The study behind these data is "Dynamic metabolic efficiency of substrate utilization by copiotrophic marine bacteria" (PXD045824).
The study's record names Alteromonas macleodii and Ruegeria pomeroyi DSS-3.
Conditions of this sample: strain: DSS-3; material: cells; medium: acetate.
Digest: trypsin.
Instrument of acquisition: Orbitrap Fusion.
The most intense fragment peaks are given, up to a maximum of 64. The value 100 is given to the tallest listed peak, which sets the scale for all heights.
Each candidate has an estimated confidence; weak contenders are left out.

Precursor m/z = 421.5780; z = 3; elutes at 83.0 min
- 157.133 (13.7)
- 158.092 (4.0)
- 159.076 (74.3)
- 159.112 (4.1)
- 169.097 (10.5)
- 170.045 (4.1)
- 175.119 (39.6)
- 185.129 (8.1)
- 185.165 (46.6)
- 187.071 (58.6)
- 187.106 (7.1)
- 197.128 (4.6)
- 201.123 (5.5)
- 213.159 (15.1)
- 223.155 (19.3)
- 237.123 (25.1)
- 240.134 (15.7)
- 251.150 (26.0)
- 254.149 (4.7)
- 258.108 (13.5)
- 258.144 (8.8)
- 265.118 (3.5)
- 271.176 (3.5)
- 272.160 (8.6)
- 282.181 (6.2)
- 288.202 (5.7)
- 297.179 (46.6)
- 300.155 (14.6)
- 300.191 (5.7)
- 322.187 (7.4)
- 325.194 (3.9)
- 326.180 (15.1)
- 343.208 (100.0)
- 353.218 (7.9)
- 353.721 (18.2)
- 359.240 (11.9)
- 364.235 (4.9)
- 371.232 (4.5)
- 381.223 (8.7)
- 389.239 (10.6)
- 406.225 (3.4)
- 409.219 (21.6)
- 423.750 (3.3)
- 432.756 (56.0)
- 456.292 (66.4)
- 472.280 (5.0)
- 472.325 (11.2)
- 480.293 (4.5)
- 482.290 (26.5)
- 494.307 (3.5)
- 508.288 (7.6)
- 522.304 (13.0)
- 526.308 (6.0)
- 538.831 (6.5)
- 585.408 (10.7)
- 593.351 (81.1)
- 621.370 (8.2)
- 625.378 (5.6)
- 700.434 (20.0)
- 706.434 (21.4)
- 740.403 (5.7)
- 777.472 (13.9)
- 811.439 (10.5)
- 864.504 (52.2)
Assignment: GELVSALHIPAR, 99%
Elemental formula: C56H95N17O16
Bonds covered: 9 of 11
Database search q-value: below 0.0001
Source protein: Xanthine dehydrogenase family protein, medium subunit (SPOA0412, Q5LKG9)
Position in protein: 160-171
Protein's organism: Ruegeria pomeroyi
Observed mass: 1261.712 Da
What each peak is:
  157.133 AL-CO internal
  158.092 y1-NH3
  159.076 a2
  159.112 VS-CO internal
  169.097 PA internal
  175.119 y1
  185.129 AL internal
  185.165 LV-CO internal
  187.071 b2
  187.106 VS internal
  213.159 LV internal
  223.155 LH-CO internal
  240.134 VSA-H2O internal
  251.150 LH internal
  258.144 VSA internal
  272.160 a3
  282.181 IPA internal
  297.179 y5(2+)
  300.155 b3
  300.191 LVS internal
  322.187 ALH internal
  326.180 y3-NH3
  343.208 y3
  353.721 y6(2+)
  364.235 LHI internal
  389.239 y7(2+)
  409.219 SALH internal
  423.750 y8-H2O(2+)
  432.756 y8(2+)
  456.292 y4
  482.290 y9(2+)
  538.831 y10(2+)
  593.351 y5
  706.434 y6
  777.472 y7
  864.504 y8
Probably mixed in: TYALADVTHLR [z=3] - b2 265.118, y2 288.202, y4 526.308, y5 625.378, y6 740.403, y7 811.439